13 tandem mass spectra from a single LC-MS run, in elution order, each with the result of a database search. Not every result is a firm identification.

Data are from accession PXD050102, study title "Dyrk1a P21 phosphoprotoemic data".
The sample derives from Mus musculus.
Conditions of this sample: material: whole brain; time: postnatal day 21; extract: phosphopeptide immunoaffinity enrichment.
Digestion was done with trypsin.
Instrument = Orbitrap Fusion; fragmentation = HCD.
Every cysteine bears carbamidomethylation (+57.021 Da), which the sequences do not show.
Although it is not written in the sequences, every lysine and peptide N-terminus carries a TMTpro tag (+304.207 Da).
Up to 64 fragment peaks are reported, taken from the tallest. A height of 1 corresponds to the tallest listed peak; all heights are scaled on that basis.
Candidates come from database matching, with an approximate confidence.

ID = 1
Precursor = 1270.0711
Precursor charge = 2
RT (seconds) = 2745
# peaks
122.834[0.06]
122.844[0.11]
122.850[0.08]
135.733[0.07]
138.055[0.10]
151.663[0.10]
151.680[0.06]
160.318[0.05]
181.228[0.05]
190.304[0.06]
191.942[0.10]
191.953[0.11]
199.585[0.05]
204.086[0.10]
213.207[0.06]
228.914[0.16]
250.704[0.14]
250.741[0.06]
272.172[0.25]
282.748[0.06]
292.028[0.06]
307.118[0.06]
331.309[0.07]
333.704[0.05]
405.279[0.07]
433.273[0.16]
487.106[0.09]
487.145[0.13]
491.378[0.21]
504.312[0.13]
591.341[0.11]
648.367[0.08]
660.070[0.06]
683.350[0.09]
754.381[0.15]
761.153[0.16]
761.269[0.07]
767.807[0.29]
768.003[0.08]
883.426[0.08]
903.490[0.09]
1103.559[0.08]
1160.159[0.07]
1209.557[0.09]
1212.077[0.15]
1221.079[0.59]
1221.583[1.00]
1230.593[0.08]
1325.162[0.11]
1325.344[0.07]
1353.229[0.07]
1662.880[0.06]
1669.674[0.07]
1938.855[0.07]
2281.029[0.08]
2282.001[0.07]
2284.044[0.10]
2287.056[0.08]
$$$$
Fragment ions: y2 +PR at 272.172, y7 at 683.350, y8 +A at 754.381, y9 +E at 883.426, b2 +GA at 433.273, b3 +A at 504.312, b4 +S at 591.341, b5 +G at 648.367, b8 +PSA at 903.490, b10 +AE at 1103.559, y13-H3PO4 at 1209.557, a2 at 405.279, p-H3PO4^2 at 1221.079, p-H3PO4^2 iso1 at 1221.583
Possible peptides:
1) GAASGPSAAEEAGS[Phospho]EEAGPAGEPR [probable]

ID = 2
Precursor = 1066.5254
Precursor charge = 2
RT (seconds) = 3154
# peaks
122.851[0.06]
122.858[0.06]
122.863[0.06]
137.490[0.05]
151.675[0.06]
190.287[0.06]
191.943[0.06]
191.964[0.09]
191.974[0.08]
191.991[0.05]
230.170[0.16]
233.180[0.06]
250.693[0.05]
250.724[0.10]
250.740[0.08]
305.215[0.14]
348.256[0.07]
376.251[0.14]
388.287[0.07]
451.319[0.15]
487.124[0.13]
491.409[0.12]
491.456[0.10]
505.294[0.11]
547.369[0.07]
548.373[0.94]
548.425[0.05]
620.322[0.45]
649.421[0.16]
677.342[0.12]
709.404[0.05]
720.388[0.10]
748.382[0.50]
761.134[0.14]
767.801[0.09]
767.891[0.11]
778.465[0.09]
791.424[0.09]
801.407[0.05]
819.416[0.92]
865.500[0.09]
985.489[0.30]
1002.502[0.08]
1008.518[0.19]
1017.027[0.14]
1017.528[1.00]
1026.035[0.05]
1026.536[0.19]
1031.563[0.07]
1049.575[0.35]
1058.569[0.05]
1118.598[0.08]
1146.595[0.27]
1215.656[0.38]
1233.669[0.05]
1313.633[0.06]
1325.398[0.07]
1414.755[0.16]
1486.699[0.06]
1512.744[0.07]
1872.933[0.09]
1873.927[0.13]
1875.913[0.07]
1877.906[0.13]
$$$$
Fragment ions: y1 +K at 451.319, y2 +P at 548.373, y3 +T at 649.421, y4 +E at 778.465, y5 +S at 865.500, y7 +PS at 1049.575, y9 +PS[Phospho] at 1313.633, b1 +A at 376.251, b2 +E at 505.294, b3 +D at 620.322, b4 +G at 677.342, b5 +A at 748.382, b6 +A at 819.416, y7-H2O at 1031.563, y8-H3PO4 at 1118.598, y9-H3PO4 at 1215.656, y12-H3PO4 at 1414.755, b6-H2O at 801.407, b8-H3PO4 at 985.489, b13-H3PO4 at 1486.699, a1 at 348.256, a5 at 720.388, a6 at 791.424, p-H3PO4^2 at 1017.528, cleaved tag at 305.215
Possible peptides:
1) AEDGAAPS[Phospho]PSSETPK [confident]

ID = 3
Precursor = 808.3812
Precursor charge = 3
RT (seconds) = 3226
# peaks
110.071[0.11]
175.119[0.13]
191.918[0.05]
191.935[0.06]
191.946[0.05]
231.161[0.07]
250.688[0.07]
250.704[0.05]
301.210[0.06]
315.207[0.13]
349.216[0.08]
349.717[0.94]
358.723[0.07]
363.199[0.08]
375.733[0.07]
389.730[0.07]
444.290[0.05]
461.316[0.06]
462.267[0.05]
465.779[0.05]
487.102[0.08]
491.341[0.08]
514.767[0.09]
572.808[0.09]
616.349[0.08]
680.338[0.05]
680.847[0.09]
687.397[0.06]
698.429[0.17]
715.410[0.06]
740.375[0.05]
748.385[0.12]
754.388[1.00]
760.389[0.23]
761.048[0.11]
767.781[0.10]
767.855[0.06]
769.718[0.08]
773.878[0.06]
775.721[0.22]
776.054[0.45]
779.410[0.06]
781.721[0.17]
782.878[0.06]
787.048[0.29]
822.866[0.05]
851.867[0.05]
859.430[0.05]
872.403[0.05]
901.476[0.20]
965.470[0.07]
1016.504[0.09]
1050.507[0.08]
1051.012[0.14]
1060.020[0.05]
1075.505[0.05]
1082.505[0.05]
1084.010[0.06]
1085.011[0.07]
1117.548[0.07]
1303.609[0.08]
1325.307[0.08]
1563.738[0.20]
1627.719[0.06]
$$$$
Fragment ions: y1 +R at 175.119, y3 +TS at 363.199, y4 +V at 462.267, y6 +AM[Oxidation] at 680.338, y7 +V at 779.410, y9 +GE at 965.470, y15 at 1627.719, b1 +R at 461.316, b1^2 at 231.161, b3^2 +PA at 315.207, b12^2 at 822.866, b13^2 +V at 872.403, y7-CH4SO at 715.410, y9-CH4SO at 901.476, y10-CH4SO at 1016.504, y11-CH4SO at 1117.548, y13-CH4SO at 1303.609, y15-CH4SO at 1563.738, b4-H3PO4 at 698.429, b4-H3PO4^2 at 349.717, b8-H3PO4^2 at 572.808, b10-H3PO4^2 at 680.847, b12-H3PO4^2 at 773.878, p-H3PO4^3 at 775.721, p-CH4SO^3 at 787.048, p-H3PO4^3 iso1 at 776.054
Possible peptides:
1) RPAS[Phospho]PYGETDGEVAM[Oxidation]VTSR [confident]

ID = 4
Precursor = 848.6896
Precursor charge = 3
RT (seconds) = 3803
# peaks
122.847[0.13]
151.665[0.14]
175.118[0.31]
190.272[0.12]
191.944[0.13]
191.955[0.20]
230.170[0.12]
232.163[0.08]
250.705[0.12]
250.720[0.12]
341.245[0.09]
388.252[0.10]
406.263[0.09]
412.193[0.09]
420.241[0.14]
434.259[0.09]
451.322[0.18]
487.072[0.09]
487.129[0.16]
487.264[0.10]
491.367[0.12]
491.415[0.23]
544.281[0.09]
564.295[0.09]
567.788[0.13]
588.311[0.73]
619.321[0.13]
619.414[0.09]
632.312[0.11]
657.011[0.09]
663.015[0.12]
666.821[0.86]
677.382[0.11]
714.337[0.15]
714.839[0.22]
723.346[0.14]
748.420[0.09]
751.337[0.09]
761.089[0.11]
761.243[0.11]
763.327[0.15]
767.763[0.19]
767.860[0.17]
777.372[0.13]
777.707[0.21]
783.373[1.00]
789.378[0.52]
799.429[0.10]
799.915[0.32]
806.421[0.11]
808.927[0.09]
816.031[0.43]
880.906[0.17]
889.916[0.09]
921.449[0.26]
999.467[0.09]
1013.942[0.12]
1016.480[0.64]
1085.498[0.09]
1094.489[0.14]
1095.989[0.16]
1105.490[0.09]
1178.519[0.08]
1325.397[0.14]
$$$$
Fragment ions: y1 +R at 175.118, y4 +PSQ at 487.264, y5 +T at 588.311, b1 +D at 420.241, b3 +SG at 564.295, b4 +L at 677.382, b5 +E at 806.421, b6 +D at 921.449, b8^2 +GR at 567.788, b9^2 +E at 632.312, y9-H3PO4 at 1016.480, y13-H3PO4^2 at 763.327, b10-H3PO4^2 at 666.821, p-H3PO4^3 at 816.031
Possible peptides:
1) DSGLEDGRES[Phospho]PS[Phospho]FDTPSQR [probable]

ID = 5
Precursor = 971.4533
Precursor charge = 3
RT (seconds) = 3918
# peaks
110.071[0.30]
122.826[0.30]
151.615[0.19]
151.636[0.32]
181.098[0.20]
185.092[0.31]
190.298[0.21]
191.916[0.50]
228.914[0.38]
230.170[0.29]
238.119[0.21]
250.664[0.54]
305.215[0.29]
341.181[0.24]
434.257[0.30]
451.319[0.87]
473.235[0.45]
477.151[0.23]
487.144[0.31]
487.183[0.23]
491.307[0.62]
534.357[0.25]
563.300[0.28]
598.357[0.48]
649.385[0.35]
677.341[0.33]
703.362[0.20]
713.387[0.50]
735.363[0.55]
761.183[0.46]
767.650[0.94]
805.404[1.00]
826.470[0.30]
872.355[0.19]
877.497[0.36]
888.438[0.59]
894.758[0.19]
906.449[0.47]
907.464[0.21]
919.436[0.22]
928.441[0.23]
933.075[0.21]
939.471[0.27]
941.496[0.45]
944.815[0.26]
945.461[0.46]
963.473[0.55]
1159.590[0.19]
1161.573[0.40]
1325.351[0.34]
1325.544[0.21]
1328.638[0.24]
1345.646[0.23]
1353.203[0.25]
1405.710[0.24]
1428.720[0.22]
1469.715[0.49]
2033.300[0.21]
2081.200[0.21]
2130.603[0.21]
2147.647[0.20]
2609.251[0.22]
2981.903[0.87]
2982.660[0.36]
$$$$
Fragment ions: y1 +K at 451.319, y2 +M[Oxidation] at 598.357, y3 +D at 713.387, y4 +L at 826.470, y5 +D at 941.496, y10 at 1469.715, y10^2 at 735.363, b1 +E at 434.257, b2 +E at 563.300, b3 +N at 677.341, b4 +Q at 805.404, b5 +T at 906.449, b6 +G at 963.473, b8 +PT at 1161.573, y2-CH4SO at 534.357, y3-CH4SO at 649.385, y5-CH4SO at 877.497, y10-CH4SO at 1405.710, y10-CH4SO^2 at 703.362, b5-H2O at 888.438, b6-H2O at 945.461, b10-H3PO4 at 1345.646, cleaved tag at 305.215
Possible peptides:
1) EENQTGPTTT[Phospho]PSDTQDLDM[Oxidation]K [probable]
2) EENQTGPTT[Phospho]TPSDTQDLDM[Oxidation]K [unlikely]
The doubt is over which residue is modified.

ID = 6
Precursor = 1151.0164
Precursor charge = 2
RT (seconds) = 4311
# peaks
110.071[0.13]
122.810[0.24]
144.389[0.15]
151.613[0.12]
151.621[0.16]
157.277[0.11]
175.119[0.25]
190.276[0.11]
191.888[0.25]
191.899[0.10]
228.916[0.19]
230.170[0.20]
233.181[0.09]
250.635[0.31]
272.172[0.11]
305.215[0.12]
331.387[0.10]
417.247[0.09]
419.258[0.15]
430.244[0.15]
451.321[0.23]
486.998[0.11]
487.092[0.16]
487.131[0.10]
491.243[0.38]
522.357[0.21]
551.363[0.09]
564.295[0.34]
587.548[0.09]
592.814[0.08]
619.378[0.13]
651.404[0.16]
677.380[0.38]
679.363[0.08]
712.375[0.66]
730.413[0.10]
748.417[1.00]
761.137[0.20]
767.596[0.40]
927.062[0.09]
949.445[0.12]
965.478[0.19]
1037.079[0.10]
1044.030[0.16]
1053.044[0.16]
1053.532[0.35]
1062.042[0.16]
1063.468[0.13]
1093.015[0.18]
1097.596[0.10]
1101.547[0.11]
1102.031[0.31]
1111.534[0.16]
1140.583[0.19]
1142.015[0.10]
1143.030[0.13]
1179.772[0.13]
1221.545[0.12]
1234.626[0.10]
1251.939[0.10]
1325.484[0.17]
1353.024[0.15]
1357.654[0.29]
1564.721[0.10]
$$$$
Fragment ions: y1 +R at 175.119, y2 +P at 272.172, y4 +AS at 430.244, y7 +PGQ at 712.375, y10 +PSS[Phospho] at 1063.468, b3 +SGD at 564.295, b4 +L at 677.380, b5 +A at 748.417, y10-H3PO4 at 965.478, b5-H2O at 730.413, b9-H3PO4 at 1140.583, p-H3PO4^2 at 1102.031, p-H2O^2 at 1142.015, cleaved tag at 305.215
Possible peptides:
1) SGDLAPPES[Phospho]PSS[Phospho]PGQASPR [probable]
2) SGDLAPPES[Phospho]PS[Phospho]SPGQASPR [unlikely]
The doubt is over which residue is modified.

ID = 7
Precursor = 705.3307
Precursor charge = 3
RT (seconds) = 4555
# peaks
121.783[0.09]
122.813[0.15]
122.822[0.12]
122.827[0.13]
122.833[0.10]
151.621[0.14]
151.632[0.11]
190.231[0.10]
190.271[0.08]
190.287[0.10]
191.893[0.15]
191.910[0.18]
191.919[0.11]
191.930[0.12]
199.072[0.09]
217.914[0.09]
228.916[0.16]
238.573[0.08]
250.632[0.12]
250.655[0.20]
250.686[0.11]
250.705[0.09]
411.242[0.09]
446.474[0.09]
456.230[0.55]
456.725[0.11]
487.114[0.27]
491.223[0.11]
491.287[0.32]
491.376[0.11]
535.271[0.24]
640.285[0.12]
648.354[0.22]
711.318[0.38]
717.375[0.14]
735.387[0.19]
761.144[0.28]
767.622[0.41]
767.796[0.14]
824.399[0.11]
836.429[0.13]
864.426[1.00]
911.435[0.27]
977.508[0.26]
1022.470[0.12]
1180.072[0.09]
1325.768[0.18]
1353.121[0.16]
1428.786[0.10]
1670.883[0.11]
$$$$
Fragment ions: y4 at 456.230, b2 +DD at 535.271, b3 +I at 648.354, b4 +S at 735.387, b5 +E at 864.426, b6 +I at 977.508, y6-H3PO4 at 640.285, y7-H3PO4 at 711.318, y8-H3PO4 at 824.399, y9-H3PO4 at 911.435, b4-H2O at 717.375, a5 at 836.429
Possible peptides:
1) DDISEIQSLAS[Phospho]DHSGR [confident]

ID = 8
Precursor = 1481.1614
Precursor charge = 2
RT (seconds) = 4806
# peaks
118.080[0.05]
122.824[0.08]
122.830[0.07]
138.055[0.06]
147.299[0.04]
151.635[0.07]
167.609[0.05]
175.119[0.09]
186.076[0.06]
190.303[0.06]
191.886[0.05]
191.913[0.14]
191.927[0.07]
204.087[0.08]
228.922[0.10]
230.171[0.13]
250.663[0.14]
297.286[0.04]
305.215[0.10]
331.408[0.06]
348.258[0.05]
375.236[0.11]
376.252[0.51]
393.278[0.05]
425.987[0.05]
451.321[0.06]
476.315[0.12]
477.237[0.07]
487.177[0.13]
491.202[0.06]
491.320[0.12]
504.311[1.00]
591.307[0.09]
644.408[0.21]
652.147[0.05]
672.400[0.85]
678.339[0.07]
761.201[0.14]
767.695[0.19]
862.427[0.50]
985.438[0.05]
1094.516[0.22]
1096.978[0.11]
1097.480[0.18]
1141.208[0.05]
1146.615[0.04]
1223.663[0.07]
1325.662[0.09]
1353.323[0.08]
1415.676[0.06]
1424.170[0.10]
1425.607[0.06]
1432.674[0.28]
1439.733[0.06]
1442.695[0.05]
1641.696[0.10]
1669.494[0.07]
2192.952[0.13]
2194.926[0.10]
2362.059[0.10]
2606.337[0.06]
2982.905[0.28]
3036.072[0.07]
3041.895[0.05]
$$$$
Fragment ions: y1 +R at 175.119, y3 +TV at 375.236, y5 +SE at 591.307, y6 +S at 678.339, y8 +PS at 862.427, b1 +A at 376.252, b2 +Q at 504.311, b4 +PA at 672.400, y10-H3PO4 at 1094.516, y13-H3PO4 at 1425.607, y15-H3PO4 at 1641.696, a1 at 348.258, a2 at 476.315, a4 at 644.408, cleaved tag at 305.215
Possible peptides:
1) AQPAPPELNSESEDYS[Phospho]PSSSETVR [probable]

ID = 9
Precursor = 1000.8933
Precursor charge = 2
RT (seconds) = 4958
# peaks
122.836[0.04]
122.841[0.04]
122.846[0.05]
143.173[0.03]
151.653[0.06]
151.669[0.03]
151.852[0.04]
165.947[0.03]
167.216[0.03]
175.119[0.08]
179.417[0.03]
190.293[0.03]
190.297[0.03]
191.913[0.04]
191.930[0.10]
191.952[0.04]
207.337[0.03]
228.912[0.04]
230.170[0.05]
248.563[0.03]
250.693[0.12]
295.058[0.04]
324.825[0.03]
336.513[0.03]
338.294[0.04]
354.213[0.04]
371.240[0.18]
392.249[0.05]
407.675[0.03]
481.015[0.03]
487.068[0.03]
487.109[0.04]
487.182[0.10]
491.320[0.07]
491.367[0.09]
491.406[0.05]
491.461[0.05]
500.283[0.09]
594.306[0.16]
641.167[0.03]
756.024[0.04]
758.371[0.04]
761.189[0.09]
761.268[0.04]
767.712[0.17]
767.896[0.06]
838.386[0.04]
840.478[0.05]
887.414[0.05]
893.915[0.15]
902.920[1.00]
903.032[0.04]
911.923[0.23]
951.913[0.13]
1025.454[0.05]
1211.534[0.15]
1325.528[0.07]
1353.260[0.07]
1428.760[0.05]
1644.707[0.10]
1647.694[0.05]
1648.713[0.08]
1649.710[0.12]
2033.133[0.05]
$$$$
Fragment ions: y1 +R at 175.119, y3 +PV at 371.240, y4 +E at 500.283, y6 +EE at 758.371, y7 +E at 887.414, b1 +S at 392.249, b3 +SD at 594.306, y3-NH3 at 354.213, p-H3PO4^2 at 951.913
Possible peptides:
1) SSDWS[Phospho]S[Phospho]EEEEPVR [confident]

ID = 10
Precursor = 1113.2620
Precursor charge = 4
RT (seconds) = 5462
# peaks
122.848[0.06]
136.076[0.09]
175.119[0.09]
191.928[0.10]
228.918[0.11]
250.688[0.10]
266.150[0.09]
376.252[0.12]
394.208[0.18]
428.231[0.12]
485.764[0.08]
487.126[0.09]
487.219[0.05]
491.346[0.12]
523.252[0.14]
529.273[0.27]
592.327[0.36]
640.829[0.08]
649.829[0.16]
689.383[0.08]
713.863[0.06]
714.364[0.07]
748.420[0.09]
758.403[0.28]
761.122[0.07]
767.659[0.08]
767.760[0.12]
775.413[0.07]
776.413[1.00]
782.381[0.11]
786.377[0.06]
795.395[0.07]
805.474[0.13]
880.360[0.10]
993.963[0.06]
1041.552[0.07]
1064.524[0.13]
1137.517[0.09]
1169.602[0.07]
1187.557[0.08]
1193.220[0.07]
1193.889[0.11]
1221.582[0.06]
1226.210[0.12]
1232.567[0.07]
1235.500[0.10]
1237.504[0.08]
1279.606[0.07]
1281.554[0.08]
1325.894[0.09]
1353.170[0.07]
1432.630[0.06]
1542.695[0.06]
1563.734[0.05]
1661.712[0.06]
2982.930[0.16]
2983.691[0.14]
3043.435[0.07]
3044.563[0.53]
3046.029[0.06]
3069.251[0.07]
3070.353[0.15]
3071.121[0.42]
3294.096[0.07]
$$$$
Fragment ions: y1 +R at 175.119, y4 +PQE at 529.273, y7 +PSS[Phospho] at 880.360, y10 +PEE at 1235.500, y14 at 1661.712, b1 +A at 376.252, y7-H3PO4 at 782.381, y14-H3PO4 at 1563.734, b5-NH3 at 758.403, imm Y at 136.076
Possible peptides:
1) ASQPSPPAQEAGYSTLAQSYTPDHPSELPEEPSS[Phospho]PQER [possible]
2) ASQPSPPAQEAGYSTLAQSYTPDHPSELPEEPS[Phospho]SPQER [unlikely]
The doubt is over which residue is modified.

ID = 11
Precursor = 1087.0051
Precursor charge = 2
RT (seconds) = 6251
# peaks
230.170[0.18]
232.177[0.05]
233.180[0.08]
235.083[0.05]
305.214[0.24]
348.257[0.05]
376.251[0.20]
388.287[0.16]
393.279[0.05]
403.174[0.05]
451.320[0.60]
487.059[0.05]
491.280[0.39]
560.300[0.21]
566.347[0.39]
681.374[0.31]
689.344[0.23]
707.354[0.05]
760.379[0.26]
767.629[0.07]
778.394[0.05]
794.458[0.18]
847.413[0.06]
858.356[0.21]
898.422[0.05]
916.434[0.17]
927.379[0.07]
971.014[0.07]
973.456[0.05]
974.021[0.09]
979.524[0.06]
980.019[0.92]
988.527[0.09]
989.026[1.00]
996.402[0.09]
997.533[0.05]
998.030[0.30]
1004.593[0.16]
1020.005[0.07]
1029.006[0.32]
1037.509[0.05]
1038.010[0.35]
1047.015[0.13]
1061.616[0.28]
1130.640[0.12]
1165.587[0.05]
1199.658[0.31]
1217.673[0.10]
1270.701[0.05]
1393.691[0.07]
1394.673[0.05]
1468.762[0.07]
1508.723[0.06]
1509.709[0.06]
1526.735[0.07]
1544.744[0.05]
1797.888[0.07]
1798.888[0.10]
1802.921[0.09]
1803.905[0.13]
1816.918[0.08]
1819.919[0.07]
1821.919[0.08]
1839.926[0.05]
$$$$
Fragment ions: y1 +K at 451.320, y2 +D at 566.347, y3 +D at 681.374, y4 +L at 794.458, y6 +PL at 1004.593, y7 +G at 1061.616, b1 +A at 376.251, b2 +D at 491.280, b5 +S[Phospho]EA at 858.356, y8-H3PO4 at 1130.640, y9-H3PO4 at 1217.673, b3-H3PO4 at 560.300, b4-H3PO4 at 689.344, b5-H3PO4 at 760.379, b6-H3PO4 at 847.413, b6-H2O at 927.379, a1 at 348.257, p-H3PO4^2 at 1038.010, cleaved tag at 305.214
Possible peptides:
1) ADS[Phospho]EASS[Phospho]GPLLDDK [confident]

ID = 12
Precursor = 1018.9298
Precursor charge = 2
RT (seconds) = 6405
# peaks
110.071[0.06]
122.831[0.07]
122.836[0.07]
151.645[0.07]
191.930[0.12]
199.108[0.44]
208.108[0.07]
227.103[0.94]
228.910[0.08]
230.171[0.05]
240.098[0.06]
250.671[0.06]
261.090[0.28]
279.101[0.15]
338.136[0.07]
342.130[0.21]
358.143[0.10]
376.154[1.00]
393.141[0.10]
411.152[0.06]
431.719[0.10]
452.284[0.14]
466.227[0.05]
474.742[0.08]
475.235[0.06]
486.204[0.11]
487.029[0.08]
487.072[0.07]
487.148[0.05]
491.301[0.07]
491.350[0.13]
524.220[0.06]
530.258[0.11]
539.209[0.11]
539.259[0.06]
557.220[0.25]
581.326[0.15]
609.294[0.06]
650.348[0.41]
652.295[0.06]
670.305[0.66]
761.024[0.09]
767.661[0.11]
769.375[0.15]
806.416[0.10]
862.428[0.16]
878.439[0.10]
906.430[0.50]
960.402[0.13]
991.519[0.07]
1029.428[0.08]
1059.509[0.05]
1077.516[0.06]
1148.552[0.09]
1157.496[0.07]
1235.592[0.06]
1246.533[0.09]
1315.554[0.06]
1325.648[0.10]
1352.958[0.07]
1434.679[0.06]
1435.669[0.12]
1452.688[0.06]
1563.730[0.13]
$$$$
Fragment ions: y2 +EM at 279.101, y3 +P at 376.154, b1 +F at 452.284, b2 +E at 581.326, b5 +S[Phospho]PD at 960.402, b8 +SQA at 1246.533, y2-H2O at 261.090, y3-H2O at 358.143, y4-H2O at 486.204, b3-H3PO4 at 650.348, b5-H3PO4 at 862.428, b6-H2O at 1029.428, b7-H3PO4 at 1077.516, b8-H3PO4 at 1148.552, b9-H3PO4 at 1235.592, b9-H2O at 1315.554, b11-H3PO4 at 1435.669, b12-H3PO4 at 1563.730
Possible peptides:
1) FES[Phospho]PDSQASAEQPEM [confident]

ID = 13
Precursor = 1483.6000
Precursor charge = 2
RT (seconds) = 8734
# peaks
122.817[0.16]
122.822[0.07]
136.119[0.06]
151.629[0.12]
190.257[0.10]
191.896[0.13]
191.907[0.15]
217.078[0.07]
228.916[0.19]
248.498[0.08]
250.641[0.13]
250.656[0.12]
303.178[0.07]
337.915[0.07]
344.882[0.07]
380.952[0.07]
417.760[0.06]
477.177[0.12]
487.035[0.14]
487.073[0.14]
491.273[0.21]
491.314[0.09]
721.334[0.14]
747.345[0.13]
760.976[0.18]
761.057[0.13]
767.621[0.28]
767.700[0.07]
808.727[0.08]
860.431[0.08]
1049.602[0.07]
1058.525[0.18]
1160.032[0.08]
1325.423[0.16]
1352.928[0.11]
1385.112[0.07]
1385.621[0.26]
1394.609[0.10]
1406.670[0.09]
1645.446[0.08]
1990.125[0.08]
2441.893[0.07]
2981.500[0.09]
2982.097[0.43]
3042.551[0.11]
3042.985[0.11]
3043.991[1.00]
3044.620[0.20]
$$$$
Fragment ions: y2 +QR at 303.178, y5 +WEE at 747.345, y6 +L at 860.431, y8 +PT at 1058.525, y11 +SFN at 1406.670, b4 at 721.334
Possible peptides:
1) GDEDFQS[Phospho]DS[Phospho]DSFNPTLWEEQR [probable]